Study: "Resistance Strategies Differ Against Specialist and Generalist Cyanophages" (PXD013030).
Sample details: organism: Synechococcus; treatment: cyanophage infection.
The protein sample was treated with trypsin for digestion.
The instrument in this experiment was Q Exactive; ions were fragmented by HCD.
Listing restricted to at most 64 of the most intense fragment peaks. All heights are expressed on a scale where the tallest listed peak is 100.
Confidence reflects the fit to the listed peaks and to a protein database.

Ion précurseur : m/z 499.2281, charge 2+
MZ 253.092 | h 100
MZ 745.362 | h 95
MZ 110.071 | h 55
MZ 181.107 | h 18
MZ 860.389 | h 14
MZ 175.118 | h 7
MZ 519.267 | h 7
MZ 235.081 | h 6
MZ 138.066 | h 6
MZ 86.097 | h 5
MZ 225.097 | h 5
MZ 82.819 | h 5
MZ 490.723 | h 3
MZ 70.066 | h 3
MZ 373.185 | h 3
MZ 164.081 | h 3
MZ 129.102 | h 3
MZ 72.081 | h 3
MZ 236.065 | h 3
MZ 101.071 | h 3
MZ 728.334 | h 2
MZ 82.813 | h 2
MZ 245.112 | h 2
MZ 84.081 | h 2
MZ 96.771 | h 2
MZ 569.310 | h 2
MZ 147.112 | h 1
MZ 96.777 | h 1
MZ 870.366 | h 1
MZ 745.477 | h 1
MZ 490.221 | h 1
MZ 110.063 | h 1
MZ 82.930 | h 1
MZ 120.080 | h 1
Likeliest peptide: HDPEAC[+57.0215]LR
Estimated probability: 99%
Modified residues: carbamidomethylation on C6
Error: -3.1 ppm
Matched intensity: 83%
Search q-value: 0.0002
Fragment annotation: 175.12 (y1); 519.27 (y4); 745.36 (y6); 373.19 (y6^2+); 860.39 (y7); 253.09 (b2); 728.33 (y6-NH3); 235.08 (b2-H2O); 225.10 (a2); 490.22 (parent-H2O^2+); 70.07 (imm. P); 86.10 (imm. L/I); 110.07 (imm. H)